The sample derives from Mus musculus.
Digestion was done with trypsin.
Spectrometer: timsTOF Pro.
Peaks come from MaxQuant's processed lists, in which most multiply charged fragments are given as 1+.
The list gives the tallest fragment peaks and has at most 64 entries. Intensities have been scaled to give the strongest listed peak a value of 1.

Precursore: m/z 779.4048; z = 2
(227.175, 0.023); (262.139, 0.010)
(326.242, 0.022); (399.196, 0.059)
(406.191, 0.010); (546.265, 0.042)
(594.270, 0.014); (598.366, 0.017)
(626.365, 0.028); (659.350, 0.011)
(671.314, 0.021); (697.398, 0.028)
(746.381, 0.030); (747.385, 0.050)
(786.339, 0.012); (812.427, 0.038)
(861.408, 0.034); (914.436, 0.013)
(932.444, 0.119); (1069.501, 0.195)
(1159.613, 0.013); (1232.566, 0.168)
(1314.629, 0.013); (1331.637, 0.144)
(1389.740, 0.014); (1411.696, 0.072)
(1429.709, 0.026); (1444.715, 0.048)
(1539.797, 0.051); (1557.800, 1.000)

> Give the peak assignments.
227.175: b2, 262.139: y2, 326.242: b3, 399.196: y3, 546.265: y4, 598.366: a5, 626.365: b5, 659.350: y5, 697.398: b6, 746.381: y6, 812.427: b7, 861.408: y7, 914.436: y8-H2O, 932.444: y8, 1069.501: y9, 1159.613: b10, 1232.566: y10, 1331.637: y11, 1411.696: b12, 1444.715: y12, 1557.800: parent

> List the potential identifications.
LLVYHADSLFHDK
Match probability: 0.99